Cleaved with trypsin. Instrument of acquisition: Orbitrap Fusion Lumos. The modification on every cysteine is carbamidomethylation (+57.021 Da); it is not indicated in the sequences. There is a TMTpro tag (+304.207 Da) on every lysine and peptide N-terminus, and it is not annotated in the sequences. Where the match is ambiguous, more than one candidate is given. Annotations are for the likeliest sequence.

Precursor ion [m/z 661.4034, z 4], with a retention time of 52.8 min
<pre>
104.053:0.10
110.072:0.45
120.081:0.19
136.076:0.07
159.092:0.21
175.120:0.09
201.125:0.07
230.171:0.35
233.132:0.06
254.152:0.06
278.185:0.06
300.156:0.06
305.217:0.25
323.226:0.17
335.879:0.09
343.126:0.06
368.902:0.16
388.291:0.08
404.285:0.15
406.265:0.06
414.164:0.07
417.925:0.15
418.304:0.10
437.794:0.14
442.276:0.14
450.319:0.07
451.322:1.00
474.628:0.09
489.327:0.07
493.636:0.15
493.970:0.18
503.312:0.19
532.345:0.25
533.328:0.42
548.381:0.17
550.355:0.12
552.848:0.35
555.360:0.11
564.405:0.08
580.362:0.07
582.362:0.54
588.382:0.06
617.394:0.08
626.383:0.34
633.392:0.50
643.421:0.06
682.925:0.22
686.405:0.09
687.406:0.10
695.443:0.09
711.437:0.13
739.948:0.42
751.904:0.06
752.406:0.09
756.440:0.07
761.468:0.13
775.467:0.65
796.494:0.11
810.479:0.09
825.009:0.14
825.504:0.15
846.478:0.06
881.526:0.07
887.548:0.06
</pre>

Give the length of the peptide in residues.
Residue count: 16.

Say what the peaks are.
451.322 = y1 +K; 582.362 = y2 +M; 695.443 = y3 +I; 810.479 = y4 +D; 437.794 = b2^2+ +KH; 503.312 = b3^2+ +M; 335.879 = b3^3+; 552.848 = b4^2+ +V; 368.902 = b4^3+; 626.383 = b5^2+ +F; 417.925 = b5^3+; 682.925 = b6^2+ +L; 711.437 = b7^2+ +G; 474.628 = b7^3+; 739.948 = b8^2+ +G; 493.636 = b8^3+; 775.467 = b9^2+ +A; 825.009 = b10^2+ +V; 300.156 = int LAD; 104.053 = imm M; 110.072 = imm H; 120.081 = imm F; 305.217 = whole tag; 493.970 = b8^3+ M+1; 825.504 = b10^2+ M+1

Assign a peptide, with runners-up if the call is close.
KHMVFLGGAVLADIMK (0.98)

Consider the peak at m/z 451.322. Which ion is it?
m/z 451.322 is y1: the last residue (K), charge 1+.